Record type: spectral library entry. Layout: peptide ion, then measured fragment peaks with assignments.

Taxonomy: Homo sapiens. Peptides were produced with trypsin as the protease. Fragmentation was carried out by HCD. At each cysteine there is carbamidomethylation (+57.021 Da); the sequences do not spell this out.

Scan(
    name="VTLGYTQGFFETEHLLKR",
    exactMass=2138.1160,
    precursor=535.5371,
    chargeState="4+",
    msms=[(120.08, 999, "immonium F"), (299.06, 691), (136.08, 412, "immonium Y"), (586.83, 278, "y9 2+"), (175.12, 276, "y1"), (173.13, 232, "a2"), (187.14, 222, "int. TL-CO"), (666.44, 220, "y5"), (415.04, 213), (688.87, 204, "y11 2+"), (896.53, 202, "y7"), (1025.57, 168, "y8"), (201.12, 166, "b2"), (529.38, 147, "y4"), (101.07, 143, "immonium Q"), (167.06, 134), (333.72, 132, "y5 2+"), (448.77, 127, "y7 2+"), (177.10, 126, "int. GF-CO"), (416.30, 122, "y3"), (744.39, 120, "y12-NH3 2+"), (504.29, 119, "y8-H2O 2+"), (110.07, 114, "immonium H"), (795.49, 108, "y6"), (129.10, 107), (1172.65, 104, "y9"), (128.11, 96), (193.10, 95, "int. GY-CO"), (513.29, 92, "y8 2+"), (249.12, 88, "int. FE-CO"), (359.03, 86), (215.14, 82, "int. TL"), (277.12, 78, "int. FE"), (376.06, 77), (303.21, 75, "y2"), (660.36, 68, "y10 2+"), (452.32, 66), (183.11, 64, "b2-H2O"), (267.15, 61), (304.13, 59), (503.11, 59), (251.12, 57), (239.09, 54), (103.05, 54), (272.16, 53, "int. TLG"), (652.32, 53), (129.07, 52), (230.11, 50, "int. TQ"), (466.25, 50), (233.63, 50), (147.11, 50), (107.05, 46), (102.06, 45, "immonium E"), (1376.74, 44, "y11"), (205.10, 44, "int. GF"), (344.98, 44), (375.06, 44), (119.08, 42), (371.23, 41, "b4"), (506.30, 40), (212.10, 40, "int. TQ-H2O"), (803.42, 39, "y13 2+"), (261.97, 37), (221.09, 37, "int. GY")]
)
Est. probability: 99%

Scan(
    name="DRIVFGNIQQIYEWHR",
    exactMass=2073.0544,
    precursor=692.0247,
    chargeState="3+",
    msms=[(802.42, 999, "b7"), (790.36, 867, "y5"), (903.45, 475, "y6"), (1031.51, 468, "y7"), (915.50, 375, "b8"), (542.25, 282), (1043.56, 261, "b9"), (1084.50, 258), (627.30, 257, "y4"), (484.29, 254, "b4"), (498.25, 253, "y3"), (887.51, 231, "a8"), (175.12, 230, "y1"), (1083.50, 228), (1159.57, 207, "y8"), (1171.61, 204, "b10"), (631.35, 168, "b5"), (145.03, 165), (136.08, 163, "immonium Y"), (312.18, 162, "y2"), (186.12, 160), (1014.48, 160, "y7-NH3"), (214.12, 154), (1040.43, 150), (458.26, 148, "b8 2+"), (688.38, 136, "b6"), (598.84, 132), (780.43, 123), (686.68, 118, "precursor-NH3 3+ isotope"), (519.71, 111), (1196.66, 109), (1142.54, 109, "y8-NH3"), (1172.63, 106), (201.12, 105), (339.20, 105), (129.10, 97), (586.32, 65, "b10 2+"), (571.77, 63, "y8-NH3 2+"), (446.27, 63), (929.42, 62), (577.31, 62, "b10-H2O 2+"), (893.51, 60), (242.15, 60, "int. IQ"), (395.69, 59, "y5 2+"), (229.12, 55), (110.07, 55, "immonium H"), (257.12, 54, "int. QQ"), (686.34, 50, "precursor-NH3 3+"), (851.92, 50), (327.20, 49), (781.42, 49), (858.39, 48), (680.37, 48), (393.20, 45, "b7-NH3 2+"), (305.15, 44, "y4-H2O 2+"), (559.36, 43), (1663.09, 43), (774.43, 42), (515.26, 42), (120.08, 42, "immonium F"), (156.08, 41), (313.19, 41), (563.27, 39), (928.42, 39)]
)
Est. probability: 99%